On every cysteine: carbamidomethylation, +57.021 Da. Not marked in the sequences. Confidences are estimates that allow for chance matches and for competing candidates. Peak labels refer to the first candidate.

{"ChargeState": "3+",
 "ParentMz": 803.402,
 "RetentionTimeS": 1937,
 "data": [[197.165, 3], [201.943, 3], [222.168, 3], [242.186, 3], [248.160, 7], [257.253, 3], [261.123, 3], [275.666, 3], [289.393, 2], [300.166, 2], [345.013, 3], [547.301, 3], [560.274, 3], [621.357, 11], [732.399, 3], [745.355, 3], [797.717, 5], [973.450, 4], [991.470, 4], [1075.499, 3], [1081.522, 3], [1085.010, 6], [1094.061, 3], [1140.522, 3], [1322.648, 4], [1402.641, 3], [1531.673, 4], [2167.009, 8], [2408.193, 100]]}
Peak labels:
  2408.19 precursor
  621.36 y5
  2167.01 y18
  248.16 y2
  797.72 precursor-NH3+++
  1531.67 b13
  1322.65 y11
  973.45 b8
  1075.50 y18-NH3++
  1402.64 b12
  547.30 y9++
  242.19 b2
  732.40 y6-NH3
Assignment: KLGEMWNNLNDSEKQPYITK (strong, 90%)
PTMs: none; Chemical formula: C106H166N28O34S; Share of listed intensity explained: 77%; Bond coverage: 8 of 19; Observed mass: 2407.184 Da

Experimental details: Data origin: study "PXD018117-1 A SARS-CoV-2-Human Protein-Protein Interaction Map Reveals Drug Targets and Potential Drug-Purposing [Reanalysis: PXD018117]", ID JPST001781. Protease: trypsin. The data come from Q Exactive Plus.